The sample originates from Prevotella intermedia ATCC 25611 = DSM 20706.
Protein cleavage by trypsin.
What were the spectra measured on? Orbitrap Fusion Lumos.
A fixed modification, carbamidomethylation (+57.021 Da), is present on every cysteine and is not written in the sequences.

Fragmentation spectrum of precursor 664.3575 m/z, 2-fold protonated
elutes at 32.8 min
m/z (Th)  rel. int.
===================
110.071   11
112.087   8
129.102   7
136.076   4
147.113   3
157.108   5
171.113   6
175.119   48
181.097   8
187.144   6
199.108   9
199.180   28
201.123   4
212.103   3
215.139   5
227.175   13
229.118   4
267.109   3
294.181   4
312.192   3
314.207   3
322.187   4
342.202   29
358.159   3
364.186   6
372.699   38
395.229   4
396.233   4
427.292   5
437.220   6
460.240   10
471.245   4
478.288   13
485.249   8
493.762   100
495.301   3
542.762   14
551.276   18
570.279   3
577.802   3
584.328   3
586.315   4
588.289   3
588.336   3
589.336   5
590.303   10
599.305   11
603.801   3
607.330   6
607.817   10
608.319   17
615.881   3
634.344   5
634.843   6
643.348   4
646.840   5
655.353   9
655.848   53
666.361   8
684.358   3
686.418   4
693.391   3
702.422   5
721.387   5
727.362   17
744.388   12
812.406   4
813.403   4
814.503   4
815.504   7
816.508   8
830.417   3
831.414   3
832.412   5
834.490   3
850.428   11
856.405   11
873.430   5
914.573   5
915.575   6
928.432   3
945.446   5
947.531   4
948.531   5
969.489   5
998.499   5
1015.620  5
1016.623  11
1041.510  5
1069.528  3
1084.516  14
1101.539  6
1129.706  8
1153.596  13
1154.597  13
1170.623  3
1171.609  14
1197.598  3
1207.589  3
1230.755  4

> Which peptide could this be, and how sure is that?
{"ILDLEHEFRR": "confident, 99%"}

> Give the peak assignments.
493.762 y(7) 2+; 655.848 precursor-NH3 2+; 175.119 y(1); 372.699 y(5) 2+; 342.202 b(3); 199.180 a(2); 551.276 y(8) 2+; 727.362 y(5)-NH3; 542.762 y(8)-NH3 2+; 1084.516 y(8)-NH3; 1154.597 b(9) iso1; 1153.596 b(9); 478.288 y(3); 227.175 b(2); 744.388 y(5); 110.071 immonium H; 856.405 y(6)-NH3; 850.428 b(7); 599.305 y(9)-NH3 2+; 607.817 y(9) 2+; 590.303 y(4)-NH3; 655.353 precursor-H2O 2+; 485.249 y(7)-NH3 2+; 112.087 immonium R-NH3; 364.186 y(5)-NH3 2+; 1101.539 y(8); 437.220 y(6) 2+; 607.330 y(4); 721.387 b(6); 157.108 y(1)-H2O; 969.489 y(7)-NH3; 832.412 b(7)-H2O; 873.430 y(6); 201.123 internal-LD-CO; 471.245 internal-LDLE; 229.118 internal-LD; 693.391 a(6); 358.159 internal-DLE; 570.279 internal-HEFR; 314.207 a(3); 267.109 internal-EH; 584.328 b(5); 1197.598 y(9)-NH3

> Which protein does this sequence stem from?
AraC family transcriptional regulator (CLI71_04715, A0A0H5B2G7), residues 144 to 153 (other genes whose proteins hold it: 1).

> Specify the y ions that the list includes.
y1, y3, y4, y5, y6, y7, y8 and y9.